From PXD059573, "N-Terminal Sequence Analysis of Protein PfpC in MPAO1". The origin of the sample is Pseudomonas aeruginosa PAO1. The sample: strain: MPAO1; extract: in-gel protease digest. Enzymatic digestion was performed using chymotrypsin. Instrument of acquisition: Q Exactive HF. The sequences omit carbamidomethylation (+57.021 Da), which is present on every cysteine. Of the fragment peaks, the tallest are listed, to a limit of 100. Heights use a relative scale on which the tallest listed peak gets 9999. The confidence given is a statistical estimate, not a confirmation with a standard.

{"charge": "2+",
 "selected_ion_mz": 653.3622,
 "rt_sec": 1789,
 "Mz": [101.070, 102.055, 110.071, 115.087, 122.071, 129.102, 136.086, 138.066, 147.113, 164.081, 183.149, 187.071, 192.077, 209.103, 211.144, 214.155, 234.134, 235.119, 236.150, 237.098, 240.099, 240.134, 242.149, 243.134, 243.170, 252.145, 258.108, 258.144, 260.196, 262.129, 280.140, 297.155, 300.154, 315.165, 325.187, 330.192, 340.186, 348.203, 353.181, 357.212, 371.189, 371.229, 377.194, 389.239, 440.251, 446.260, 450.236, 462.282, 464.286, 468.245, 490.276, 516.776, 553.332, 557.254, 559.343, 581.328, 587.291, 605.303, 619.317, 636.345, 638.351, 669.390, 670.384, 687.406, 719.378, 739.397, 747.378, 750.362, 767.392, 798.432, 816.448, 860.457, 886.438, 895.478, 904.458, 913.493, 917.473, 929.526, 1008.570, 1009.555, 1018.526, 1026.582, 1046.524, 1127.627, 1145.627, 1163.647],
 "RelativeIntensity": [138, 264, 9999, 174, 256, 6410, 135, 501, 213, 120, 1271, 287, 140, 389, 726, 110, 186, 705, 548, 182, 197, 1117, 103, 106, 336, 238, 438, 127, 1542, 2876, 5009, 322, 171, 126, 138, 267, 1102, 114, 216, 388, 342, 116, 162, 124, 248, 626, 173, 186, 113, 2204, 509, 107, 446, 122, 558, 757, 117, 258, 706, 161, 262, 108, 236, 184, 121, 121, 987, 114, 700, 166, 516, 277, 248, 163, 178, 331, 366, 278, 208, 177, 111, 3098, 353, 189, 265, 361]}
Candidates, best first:
1. AAHPIEQIGEKL, high, 99%
Mods: none
Elemental formula: C58H96N16O18
Mass error: +0.8 ppm
Matched intensity: 77%
Protein's organism: Pseudomonas aeruginosa
Cleavage: one end was not made by the enzyme
Marked peaks: immonium H at 110.071, b3+ at 280.140, y9+ at 1026.582, b3-H2O+ at 262.129, internal PIEQ at 468.245, y2+ at 260.196, internal PI-CO at 183.149, internal EK-H2O at 240.134, internal PIE at 340.186, b7+ at 747.378, internal PIEQI at 581.328, internal PI at 211.144, b6+ at 619.317, internal HP at 235.119, y4+ at 446.260, y5+ at 559.343, y7+ at 816.448, b5+ at 490.276, internal EQ at 258.108, internal AH at 209.103, b9+ at 917.473, y10+ at 1163.647, b10+ at 1046.524, internal IEQ at 371.189, y2-NH3+ at 243.170, internal GEK-H2O at 297.155, internal GE at 187.071, y8+ at 929.526, b8+ at 860.457, y10-H2O+ at 1145.627, immonium E at 102.055, internal PIEQIG at 638.351, a3+ at 252.145, y6-NH3+ at 670.384, internal IEQ-H2O at 353.181, y9-H2O+ at 1008.570, internal EQ-H2O at 240.099, a5+ at 462.282, y6+ at 687.406, y9-NH3+ at 1009.555, a2+ at 115.087, b9-H2O++ at 450.236, internal IGE at 300.154, y7-H2O+ at 798.432, b4+ at 377.194, immonium Q at 101.070, internal EK at 258.144, internal GEK at 315.165, y3+ at 389.239, a7+ at 719.378, y3-H2O+ at 371.229, internal HPI at 348.203, a10+ at 1018.526, internal QI-CO at 214.155, y6-H2O+ at 669.390, internal IE at 243.134, internal QI at 242.149